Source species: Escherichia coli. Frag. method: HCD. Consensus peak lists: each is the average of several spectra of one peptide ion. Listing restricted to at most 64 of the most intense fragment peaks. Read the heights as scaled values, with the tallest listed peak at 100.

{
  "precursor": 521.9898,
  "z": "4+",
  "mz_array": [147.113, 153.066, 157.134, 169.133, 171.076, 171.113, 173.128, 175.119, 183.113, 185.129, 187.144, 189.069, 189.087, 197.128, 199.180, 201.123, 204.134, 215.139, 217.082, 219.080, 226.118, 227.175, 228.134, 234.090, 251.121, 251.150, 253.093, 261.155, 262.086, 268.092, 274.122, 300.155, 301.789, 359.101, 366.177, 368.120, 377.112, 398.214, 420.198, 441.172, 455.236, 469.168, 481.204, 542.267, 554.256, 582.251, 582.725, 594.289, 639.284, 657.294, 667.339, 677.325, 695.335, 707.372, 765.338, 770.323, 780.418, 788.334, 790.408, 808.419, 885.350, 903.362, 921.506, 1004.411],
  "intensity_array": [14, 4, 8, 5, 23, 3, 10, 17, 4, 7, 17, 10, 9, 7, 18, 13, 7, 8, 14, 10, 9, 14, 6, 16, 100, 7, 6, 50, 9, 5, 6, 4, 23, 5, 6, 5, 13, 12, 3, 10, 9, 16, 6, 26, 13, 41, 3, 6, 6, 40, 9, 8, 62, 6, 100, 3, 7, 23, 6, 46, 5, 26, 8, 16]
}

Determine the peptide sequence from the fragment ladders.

The uncharged mass of the precursor at m/z 521.9898 (4+) is 2083.930 Da.

y series, C-terminal residue first, counted from water plus a proton (19.018):
y1 147.113: +128.095 = K
y2 204.134: +57.021 = G
y3 261.155: +57.021 = G
y4 398.214: +137.059 = H
y5 455.236: +57.022 = G
y6 542.267: +87.031 = S
y7 657.294: +115.027 = D
y8 788.334: +131.040 = M
y9 903.362: +115.028 = D
y10 1004.411: +101.049 = T
Gap between the last y ion and the whole peptide (MH+): 1080.53 = a stretch that the mass alone does not identify

Reading the b ions from the N-terminus, with a proton (1.007) as the start:
b2 217.082: +216.075 = maybe C + L/I, or D + T, or E + S; order not shown
b4 469.168: +252.086 = maybe D + H; order not shown
b5 582.251: +113.083 = L/I
b6 695.335: +113.084 = L/I
b7 808.419: +113.084 = L/I
b8 921.506: +113.087 = L/I

The complement of y 1004.411 lies 160.03 from b 921.506: maybe C + G; order not shown

Partial sequence: [216.075 Da][252.086 Da]LLLL[160.03 Da]TDMDSGHGGK. Mass does not tell L from I, so L stands for either.

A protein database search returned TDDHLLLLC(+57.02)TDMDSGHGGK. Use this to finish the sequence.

- TD: calculated 216.075, observed 216.075
- DH: calculated 252.086, observed 252.086
- C(+57.02): calculated 160.031, observed 160.03
Whole peptide: calculated 2083.930 Da, measured 2083.930.

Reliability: firm
Assignments: 695.34 -> b6, 261.16 -> y3, 808.42 -> b7, 582.25 -> b5, 657.29 -> y7, 542.27 -> y6, 903.36 -> y9, 788.33 -> y8, 301.79 -> y9^3+, 199.18 -> int LL-CO, 1004.41 -> y10, 234.09 -> int C(+57.02)T-CO, 469.17 -> b4, 227.18 -> int LL, 217.08 -> b2, 147.11 -> y1, 554.26 -> a5, 377.11 -> int C(+57.02)TD, 398.21 -> y4, 441.17 -> a4, 667.34 -> a6, 455.24 -> y5, 189.09 -> a2, 262.09 -> int C(+57.02)T, 677.33 -> b6-H2O, 921.51 -> b8, 780.42 -> a7, 251.15 -> int HL, 204.13 -> y2, 274.12 -> int LC(+57.02), 366.18 -> int DHL, 790.41 -> b7-H2O, 481.20 -> int DDHL, 253.09 -> int DH, 359.10 -> int C(+57.02)TD-H2O, 885.35 -> y9-H2O, 368.12 -> int DDH, 582.73 -> y11^2+, 770.32 -> y8-H2O